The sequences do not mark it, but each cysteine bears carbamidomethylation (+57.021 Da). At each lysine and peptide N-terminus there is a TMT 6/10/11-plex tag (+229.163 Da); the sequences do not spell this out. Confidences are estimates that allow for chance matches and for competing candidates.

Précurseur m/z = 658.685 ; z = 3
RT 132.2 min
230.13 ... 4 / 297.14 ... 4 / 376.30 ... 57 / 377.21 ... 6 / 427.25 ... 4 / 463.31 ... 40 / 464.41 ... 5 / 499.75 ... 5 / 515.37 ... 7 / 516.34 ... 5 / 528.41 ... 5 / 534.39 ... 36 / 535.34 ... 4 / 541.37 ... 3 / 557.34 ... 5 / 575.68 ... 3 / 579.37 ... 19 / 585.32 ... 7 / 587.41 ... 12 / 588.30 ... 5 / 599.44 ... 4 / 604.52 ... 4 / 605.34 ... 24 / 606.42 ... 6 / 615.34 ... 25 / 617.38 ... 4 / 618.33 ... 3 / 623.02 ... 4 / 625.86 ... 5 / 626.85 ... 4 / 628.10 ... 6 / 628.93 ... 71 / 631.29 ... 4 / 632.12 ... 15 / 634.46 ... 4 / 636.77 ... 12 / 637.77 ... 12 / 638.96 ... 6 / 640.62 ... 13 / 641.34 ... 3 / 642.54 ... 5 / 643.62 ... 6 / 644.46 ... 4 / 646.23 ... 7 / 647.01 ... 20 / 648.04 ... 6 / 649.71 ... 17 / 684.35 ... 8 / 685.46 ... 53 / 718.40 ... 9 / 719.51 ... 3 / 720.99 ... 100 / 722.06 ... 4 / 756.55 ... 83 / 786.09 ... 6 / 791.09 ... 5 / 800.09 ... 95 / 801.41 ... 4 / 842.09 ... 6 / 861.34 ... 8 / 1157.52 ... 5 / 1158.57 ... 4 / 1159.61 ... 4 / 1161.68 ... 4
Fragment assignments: [(376.30, "y1"), (377.21, "y1 M+1"), (463.31, "y2"), (464.41, "y2 M+1"), (515.37, "b7++"), (534.39, "y3"), (535.34, "y3 M+1"), (557.34, "y9++"), (579.37, "b8++"), (587.41, "y4-H2O"), (588.30, "y4-H2O M+1"), (605.34, "y4"), (606.42, "y4 M+1"), (615.34, "y10++"), (617.38, "b3"), (628.93, "b9++"), (685.46, "b10++"), (718.40, "y5"), (719.51, "y5 M+1"), (720.99, "b11++"), (756.55, "b12++"), (800.09, "b13++"), (861.34, "b5"), (1157.52, "b8"), (1158.57, "b8 M+1")]
Candidate: EEEEDPAQVLAASK
Confidence: almost certain
Formula: C79[13C]8H142N18[15N]2O31
Monoisotopic mass: 1973.0359 Da
Explained intensity: 74%
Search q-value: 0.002
Residues whose order the peaks leave open: E1-E3, P6-A7

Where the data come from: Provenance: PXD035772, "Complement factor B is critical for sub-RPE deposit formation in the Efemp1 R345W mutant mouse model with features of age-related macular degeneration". The biological material was derived from Mus musculus. Digestion was done with trypsin. The spectra come from Orbitrap Fusion Lumos, and fragmentation was by CID. The fragment scans are low resolution (about ±0.5 m/z).